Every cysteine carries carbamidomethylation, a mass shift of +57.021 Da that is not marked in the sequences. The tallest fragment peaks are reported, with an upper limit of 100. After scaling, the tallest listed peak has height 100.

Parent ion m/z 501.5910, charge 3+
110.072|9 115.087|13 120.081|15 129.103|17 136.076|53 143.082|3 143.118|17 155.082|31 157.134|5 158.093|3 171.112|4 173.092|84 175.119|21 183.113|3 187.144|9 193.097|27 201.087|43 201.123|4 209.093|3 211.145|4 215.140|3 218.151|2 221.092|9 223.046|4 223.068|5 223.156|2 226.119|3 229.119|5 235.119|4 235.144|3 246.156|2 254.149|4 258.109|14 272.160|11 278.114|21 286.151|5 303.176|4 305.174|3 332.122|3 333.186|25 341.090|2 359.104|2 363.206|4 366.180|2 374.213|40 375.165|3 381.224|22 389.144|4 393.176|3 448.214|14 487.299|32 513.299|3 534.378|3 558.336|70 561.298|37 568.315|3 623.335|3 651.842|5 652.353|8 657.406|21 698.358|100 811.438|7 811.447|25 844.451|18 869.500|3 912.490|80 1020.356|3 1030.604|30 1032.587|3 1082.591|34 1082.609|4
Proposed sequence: AEGYGITLHLDSAR 99%
Mods: none | Intensity explained: 60% | Bond coverage: 11 of 13 | Protein match: Branched-chain-amino-acid aminotransferase (BJF96_g6365, A0A444RRT8) | Position in protein: 209-222 | Species: Verticillium dahliae | Residues whose order the peaks leave open: A1-E2, G5-I6
Ions assigned:
imm H: 110.072
imm Y: 136.076
int GI-CO: 143.118
y1-NH3+: 158.093
int GI: 171.112
a2+: 173.092
y1+: 175.119
int IT-CO: 187.144
int GY-CO: 193.097
b2+: 201.087
int LD-CO: 201.123
int IT: 215.140
int GY: 221.092
int LD: 229.119
y2+: 246.156
int GIT-H2O: 254.149
b3+: 258.109
int GIT: 272.160
int GYG: 278.114
y3+: 333.186
int HLD: 366.180
y4+: 448.214
y5+: 561.298
y11++: 623.335
y12++: 651.842
y6+: 698.358
y7+: 811.438
y8+: 912.490
y10+: 1082.591

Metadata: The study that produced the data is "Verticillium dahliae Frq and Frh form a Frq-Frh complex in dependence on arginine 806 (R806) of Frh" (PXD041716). The sample material stems from Verticillium dahliae JR2. Enzyme used for proteolysis: trypsin. The experiment used Q Exactive HF as its mass spectrometer. The peak lists were processed by MaxQuant, which moves fragments of known charge to their 1+ m/z.